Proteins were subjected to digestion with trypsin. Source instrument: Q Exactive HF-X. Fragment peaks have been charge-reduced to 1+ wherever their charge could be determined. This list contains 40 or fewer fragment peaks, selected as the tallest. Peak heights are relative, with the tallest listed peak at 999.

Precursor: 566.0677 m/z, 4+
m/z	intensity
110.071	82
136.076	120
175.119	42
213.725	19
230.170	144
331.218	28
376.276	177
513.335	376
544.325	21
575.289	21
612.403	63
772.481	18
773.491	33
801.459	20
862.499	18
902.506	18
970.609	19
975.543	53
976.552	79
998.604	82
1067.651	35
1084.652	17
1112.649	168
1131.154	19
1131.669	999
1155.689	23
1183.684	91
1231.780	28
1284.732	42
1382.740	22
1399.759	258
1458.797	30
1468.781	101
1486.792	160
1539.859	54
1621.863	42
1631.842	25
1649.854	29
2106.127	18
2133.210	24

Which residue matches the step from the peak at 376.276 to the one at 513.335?
The separation is 137.059, consistent with histidine (H) at residue mass 137.059.

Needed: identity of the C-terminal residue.
Lysine (K)

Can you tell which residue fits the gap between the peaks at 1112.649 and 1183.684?
The spacing comes out at 71.035. That corresponds to alanine (A), residue mass 71.037.

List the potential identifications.
(+229.16)-EK(+229.16)GPQNATDSYVHK(+229.16) (prob. 0.99)

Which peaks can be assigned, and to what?
m/z 513.335: y2
m/z 1399.759: b9
m/z 376.276: y1
m/z 1112.649: b6
m/z 1486.792: b10
m/z 230.170: cleaved tag
m/z 136.076: Y immonium
m/z 1468.781: b10-H2O
m/z 1183.684: b7
m/z 998.604: b5
m/z 110.071: H immonium
m/z 612.403: y3
m/z 1284.732: b8
m/z 1621.863: a11
m/z 773.491: b3
m/z 1458.797: a10
m/z 1649.854: b11
m/z 331.218: a1
m/z 1631.842: b11-H2O
m/z 1155.689: a7
m/z 1382.740: b9-NH3
m/z 970.609: a5
m/z 862.499: y5
m/z 1084.652: a6

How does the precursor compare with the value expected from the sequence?
Error in ppm: -0.1 (calculated m/z 566.0678).

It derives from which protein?
Pleiotropic regulator 1 (PLRG1, O43660), residues 67 to 80.

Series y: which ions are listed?
y1, y2, y3 and y5.